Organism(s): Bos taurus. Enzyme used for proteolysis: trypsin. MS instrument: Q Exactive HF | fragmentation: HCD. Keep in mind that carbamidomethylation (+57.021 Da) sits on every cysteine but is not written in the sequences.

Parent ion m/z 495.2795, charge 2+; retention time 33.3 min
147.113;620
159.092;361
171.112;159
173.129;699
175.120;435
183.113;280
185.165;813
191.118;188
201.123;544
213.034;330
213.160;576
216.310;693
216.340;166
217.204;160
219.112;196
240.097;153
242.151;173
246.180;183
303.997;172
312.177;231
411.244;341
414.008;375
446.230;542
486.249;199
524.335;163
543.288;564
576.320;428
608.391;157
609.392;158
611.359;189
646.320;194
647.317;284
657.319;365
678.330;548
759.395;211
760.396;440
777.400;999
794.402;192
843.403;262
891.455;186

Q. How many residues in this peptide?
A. Number of residues: 9.

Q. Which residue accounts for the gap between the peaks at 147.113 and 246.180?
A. The separation is 99.067, consistent with valine (V) at residue mass 99.068.

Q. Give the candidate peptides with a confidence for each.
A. VLVTESDVK (confidence 98%)

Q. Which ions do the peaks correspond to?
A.
mz,ion
147.113,y1
246.180,y2
678.330,y6
777.400,y7
213.160,b2
185.165,a2

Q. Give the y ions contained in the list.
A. y1, y2, y6 and y7.

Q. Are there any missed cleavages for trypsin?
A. No missed sites.

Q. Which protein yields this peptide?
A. ATPase WRNIP1 (WRNIP1, A6QR70), residues 447 to 455.